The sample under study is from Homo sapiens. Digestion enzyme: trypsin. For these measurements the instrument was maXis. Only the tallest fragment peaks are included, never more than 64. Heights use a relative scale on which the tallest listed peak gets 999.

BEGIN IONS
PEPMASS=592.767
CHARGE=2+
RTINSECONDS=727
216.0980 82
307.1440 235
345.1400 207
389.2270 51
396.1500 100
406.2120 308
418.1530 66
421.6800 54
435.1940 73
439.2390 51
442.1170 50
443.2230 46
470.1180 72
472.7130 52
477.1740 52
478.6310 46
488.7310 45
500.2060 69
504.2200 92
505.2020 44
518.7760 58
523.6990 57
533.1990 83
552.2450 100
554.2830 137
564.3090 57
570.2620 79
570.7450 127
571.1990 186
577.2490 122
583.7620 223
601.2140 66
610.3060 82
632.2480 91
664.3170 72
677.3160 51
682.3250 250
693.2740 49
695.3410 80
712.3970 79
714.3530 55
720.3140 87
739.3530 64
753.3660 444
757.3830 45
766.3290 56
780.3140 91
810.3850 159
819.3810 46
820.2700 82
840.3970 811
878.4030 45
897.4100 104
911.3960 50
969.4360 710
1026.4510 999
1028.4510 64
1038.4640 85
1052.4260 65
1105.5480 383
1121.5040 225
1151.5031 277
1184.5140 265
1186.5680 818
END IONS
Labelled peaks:
y2	307.1440
y3	406.2120
y5	682.3250
y6	753.3660
y7	840.3970
y8	969.4360
y9	1026.4510
b2	216.0980
b3	345.1400
b6	632.2480
b8	878.4030
y5-H2O	664.3170
prec-H2O 2+	583.7620
Peptide call: (cam)-TGESAEFVC(cam)K
How sure: highly likely
Modifications: carbamidomethylation on the N-terminus and carbamidomethylation on C9
Chemical formula: C49H77N13O19S
Monoisotopic mass: 1183.5179 Da
Bond coverage: 8 of 9
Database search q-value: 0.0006